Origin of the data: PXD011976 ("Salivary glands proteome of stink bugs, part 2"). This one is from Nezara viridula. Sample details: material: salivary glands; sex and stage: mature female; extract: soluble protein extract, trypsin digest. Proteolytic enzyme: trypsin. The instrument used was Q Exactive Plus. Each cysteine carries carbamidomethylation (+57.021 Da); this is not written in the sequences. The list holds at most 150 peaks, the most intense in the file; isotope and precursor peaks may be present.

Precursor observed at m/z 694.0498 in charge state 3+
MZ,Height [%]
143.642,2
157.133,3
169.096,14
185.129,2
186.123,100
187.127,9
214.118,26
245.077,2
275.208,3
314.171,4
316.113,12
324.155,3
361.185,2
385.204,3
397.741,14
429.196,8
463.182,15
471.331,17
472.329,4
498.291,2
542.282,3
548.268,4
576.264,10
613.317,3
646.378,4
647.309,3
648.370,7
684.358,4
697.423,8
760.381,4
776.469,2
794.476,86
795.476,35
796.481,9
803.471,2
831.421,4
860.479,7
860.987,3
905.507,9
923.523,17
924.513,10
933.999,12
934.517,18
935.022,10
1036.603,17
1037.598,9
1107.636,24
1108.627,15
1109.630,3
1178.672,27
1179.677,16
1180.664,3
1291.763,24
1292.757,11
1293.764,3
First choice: NVFDEAILAALEPPEPVKK (prob. 0.99)
Elemental formula: C96H154N22O29; Monoisotopic mass: 2079.1252 Da; Precursor mass error: +1.1 ppm; Intensity explained: 82%; Bonds covered: 11 of 18; Protein: Cdc42 homolog (NEZAVI_LOCUS5951, A0A9P0H5C3); Protein's organism: Nezara viridula; Neutral mass: 2079.128 Da
Fragment matches: y2 at 275.208; y4 at 471.331; y6 at 697.423; y7 at 794.476; y7^2+ at 397.741; y8 at 923.523; y9 at 1036.603; y10 at 1107.636; y11 at 1178.672; y12 at 1291.763; y12^2+ at 646.378; y16^2+ at 860.479; y17^2+ at 933.999; b2 at 214.118; b3 at 361.185; y7-H2O at 776.469; y8-H2O at 905.507; a2 at 186.123; internal-AI-CO at 157.133; internal-AI at 185.129; internal-DE at 245.077; internal-EAI at 314.171; internal-DEA at 316.113; internal-EPP at 324.155; internal-DEAI at 429.196; internal-FDEA at 463.182; internal-PPEPVK at 648.370; a2 M+1 at 187.127; y7 M+1 at 795.476; y7 M+2 at 796.481; y16^2+ M+1 at 860.987; y9 M+1 at 1037.598; y11 M+1 at 1179.677; y12 M+1 at 1292.757; y12 M+2 at 1293.764